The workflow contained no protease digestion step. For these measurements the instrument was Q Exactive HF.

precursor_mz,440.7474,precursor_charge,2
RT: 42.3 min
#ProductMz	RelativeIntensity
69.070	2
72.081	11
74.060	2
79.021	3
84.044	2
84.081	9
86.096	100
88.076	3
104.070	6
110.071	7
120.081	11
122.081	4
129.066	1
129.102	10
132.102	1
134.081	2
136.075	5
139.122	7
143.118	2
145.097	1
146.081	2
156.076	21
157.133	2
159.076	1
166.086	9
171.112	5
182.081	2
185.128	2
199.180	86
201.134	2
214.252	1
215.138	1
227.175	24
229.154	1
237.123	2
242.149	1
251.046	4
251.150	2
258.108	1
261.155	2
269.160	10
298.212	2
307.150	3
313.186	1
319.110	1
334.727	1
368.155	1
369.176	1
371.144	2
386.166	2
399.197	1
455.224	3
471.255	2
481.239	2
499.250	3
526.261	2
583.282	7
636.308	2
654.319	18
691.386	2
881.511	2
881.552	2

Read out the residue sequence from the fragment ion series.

The precursor at m/z 440.7474, charge 2+, has a neutral mass of 879.480 Da.

We read the y series from the C-terminus, starting from water plus a proton (19.018):
y1 156.076: +137.058 = H
y2 269.160: +113.084 = L/I
y ion 455.224: +186.064 = a gap consistent with W, or A + D, or E + G
y ion 526.261: +71.037 = A
y ion 583.282: +57.021 = G
y ion 654.319: +71.037 = A
Difference between MH+ and the last y ion: 226.17 = a gap consistent with L/I + L/I

b ions in order from the N-terminus, measured from a proton (1.007):
b2 227.175: +226.168 = a gap consistent with L/I + L/I
b3 298.212: +71.037 = A

Reading, N- to C-terminus: <226.168>AGA<186.064>LH (unresolved stretches are given as masses). Read L as L or I.

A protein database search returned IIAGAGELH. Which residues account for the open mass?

226.168 Da is II, whose residues add up to 226.168.
186.064 Da is GE, whose residues add up to 186.064.
The whole peptide comes to 879.481 Da, against 879.480 measured.

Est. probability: 99%
Fragment matches:
156.076	y1+ +H
269.160	y2+ +L
455.224	y4+ +GE
526.261	y5+ +A
583.282	y6+ +G
654.319	y7+ +A
227.175	b2+ +II
298.212	b3+ +A
251.150	y2-H2O+
636.308	y7-H2O+
199.180	a2+
129.066	int. AG
157.133	int. IA-CO
185.128	int. IA
242.149	int. IAG
258.108	int. AGE
313.186	int. IAGA
84.044	imm E-H2O
86.096	imm L/I
110.071	imm H